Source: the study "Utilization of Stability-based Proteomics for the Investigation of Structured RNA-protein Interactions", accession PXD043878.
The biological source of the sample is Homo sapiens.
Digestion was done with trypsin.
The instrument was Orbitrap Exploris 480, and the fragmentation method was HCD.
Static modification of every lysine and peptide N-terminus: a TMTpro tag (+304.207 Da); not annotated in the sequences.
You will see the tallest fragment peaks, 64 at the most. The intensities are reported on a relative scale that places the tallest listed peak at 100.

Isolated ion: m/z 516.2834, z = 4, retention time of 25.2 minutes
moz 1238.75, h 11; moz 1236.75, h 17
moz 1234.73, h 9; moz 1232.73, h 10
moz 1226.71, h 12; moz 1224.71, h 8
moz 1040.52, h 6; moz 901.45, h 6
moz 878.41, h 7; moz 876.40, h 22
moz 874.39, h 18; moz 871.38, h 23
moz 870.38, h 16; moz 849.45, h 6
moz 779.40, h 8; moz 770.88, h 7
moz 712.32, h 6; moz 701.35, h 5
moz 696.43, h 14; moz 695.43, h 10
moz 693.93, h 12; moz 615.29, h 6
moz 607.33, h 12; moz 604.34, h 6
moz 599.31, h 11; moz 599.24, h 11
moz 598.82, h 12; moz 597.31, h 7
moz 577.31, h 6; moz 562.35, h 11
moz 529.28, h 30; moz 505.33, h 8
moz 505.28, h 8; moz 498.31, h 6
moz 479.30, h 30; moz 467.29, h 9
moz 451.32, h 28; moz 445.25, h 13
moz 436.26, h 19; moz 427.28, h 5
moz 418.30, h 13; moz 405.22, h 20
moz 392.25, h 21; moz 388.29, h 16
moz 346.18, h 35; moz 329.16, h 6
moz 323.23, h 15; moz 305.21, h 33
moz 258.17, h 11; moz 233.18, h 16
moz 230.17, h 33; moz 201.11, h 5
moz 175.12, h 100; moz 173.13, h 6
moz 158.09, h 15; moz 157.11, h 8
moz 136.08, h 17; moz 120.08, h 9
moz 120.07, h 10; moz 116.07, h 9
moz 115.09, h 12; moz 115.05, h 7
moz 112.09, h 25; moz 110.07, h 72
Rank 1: SIGTAN[Deamidated]RPMGAGEALRR, 85%; else another sequence or form, 15%
Modifications: deamidation on N6
Calculated monoisotopic mass: 2061.1074 Da
Precursor mass error: -1.4 ppm
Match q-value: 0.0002
Observed mass: 2061.104 Da
Order taken from the database: T4-N6, P8-E13, A14-R16
Annotated peaks: 175.12 = y1, 258.17 = y4(2+), 529.28 = y10(2+), 607.33 = y11(2+), 405.22 = y11(3+), 779.40 = y15(2+), 392.25 = b1, 505.33 = b2, 562.35 = b3, 157.11 = y1-18, 158.09 = y1-17, 427.28 = y3-17, 498.31 = y4-17, 598.82 = y11-17(2+), 770.88 = y15-17(2+), 112.09 = imm R-17, 305.21 = intact tag